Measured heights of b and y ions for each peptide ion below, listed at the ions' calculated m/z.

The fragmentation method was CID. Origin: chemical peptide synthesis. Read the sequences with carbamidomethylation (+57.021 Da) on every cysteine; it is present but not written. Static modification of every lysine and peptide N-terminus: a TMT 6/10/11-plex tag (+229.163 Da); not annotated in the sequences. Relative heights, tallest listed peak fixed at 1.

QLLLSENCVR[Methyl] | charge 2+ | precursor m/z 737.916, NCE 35
288.2030, 0.02 <y2>
358.2288, 0.83 <b1>
448.2337, 0.06 <y3>
471.3128, 0.78 <b2>
562.2766, 0.52 <y4>
584.3969, 1.00 <b3>
691.3192, 0.15 <y5>
697.4810, 0.94 <b4>
778.3512, 0.77 <y6>
784.5130, 0.27 <b5>
891.4353, 0.94 <y7>
913.5556, 0.39 <b6>
1004.5193, 0.87 <y8>
1027.5985, 0.18 <b7>
1117.6034, 0.85 <y9>
1187.6292, 0.18 <b8>
1286.6976, 0.20 <b9>

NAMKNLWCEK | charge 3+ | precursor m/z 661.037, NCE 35
344.2131, 0.16 <b1>
376.2757, 0.39 <y1>
415.2502, 0.14 <b2>
452.2780, 0.20 <b4(2+)>
505.3183, 0.24 <y2>
509.2994, 0.76 <b5(2+)>
546.2907, 0.08 <b3>
565.8414, 1.00 <b6(2+)>
665.3490, 0.16 <y3>
718.4102, 0.18 <y7(2+)>
738.8964, 0.31 <b8(2+)>
783.9305, 0.29 <y8(2+)>
803.4177, 0.61 <b9(2+)>
819.4490, 0.41 <y9(2+)>
851.4283, 0.63 <y4>
903.5486, 0.41 <b4>
964.5123, 0.12 <y5>
1017.5916, 0.04 <b5>
1078.5553, 0.14 <y6>
1130.6757, 0.04 <b6>

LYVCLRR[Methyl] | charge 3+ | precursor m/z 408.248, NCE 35
173.1215, 0.02 <y2(2+)>
189.1346, 0.58 <y1>
229.6635, 0.30 <y3(2+)>
309.6789, 0.05 <y4(2+)>
343.2543, 0.25 <b1>
345.2357, 0.44 <y2>
359.2130, 0.06 <y5(2+)>
440.7447, 0.78 <y6(2+)>
458.3198, 0.06 <y3>
506.3176, 0.95 <b2>
517.8046, 1.00 <b6(2+)>
605.3860, 0.47 <b3>
618.3504, 0.03 <y4>
765.4167, 0.11 <b4>
878.5007, 0.06 <b5>
880.4822, 0.06 <y6>

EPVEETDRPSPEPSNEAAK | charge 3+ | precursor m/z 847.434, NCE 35
359.2128, 0.36 <b1>
376.2757, 0.24 <y1>
447.3128, 0.09 <y2>
456.2656, 0.03 <b2>
473.2638, 0.09 <y7(2+)>
518.3500, 0.14 <y3>
555.3340, 0.10 <b3>
586.3115, 0.05 <y9(2+)>
593.3011, 0.24 <b8(2+)>
629.8275, 0.05 <y10(2+)>
641.8275, 0.02 <b9(2+)>
647.3926, 0.11 <y4>
678.3538, 0.10 <y11(2+)>
684.3766, 0.16 <b4>
685.3435, 0.14 <b10(2+)>
733.8699, 0.14 <b11(2+)>
756.4044, 1.00 <y12(2+)>
761.4355, 0.10 <y5>
798.3912, 0.31 <b12(2+)>
813.4192, 0.22 <b5>
864.4417, 0.20 <y14(2+)>
890.4335, 0.03 <b14(2+)>
914.4669, 0.07 <b6>
928.9630, 0.14 <y15(2+)>
945.5203, 0.45 <y7>
947.4550, 0.16 <b15(2+)>
993.4843, 0.03 <y16(2+)>
1011.9763, 0.09 <b16(2+)>
1029.4938, 0.36 <b7>
1043.0186, 0.06 <y17(2+)>
1047.4949, 0.08 <b17(2+)>
1074.5629, 0.04 <y8>
1083.0134, 0.15 <b18(2+)>
1171.6156, 0.05 <y9>
1185.5948, 0.04 <b8>
1258.6477, 0.02 <y10>
1355.7004, 0.12 <y11>
1466.7324, 0.03 <b11>
1511.8015, 0.02 <y12>
1595.7750, 0.01 <b12>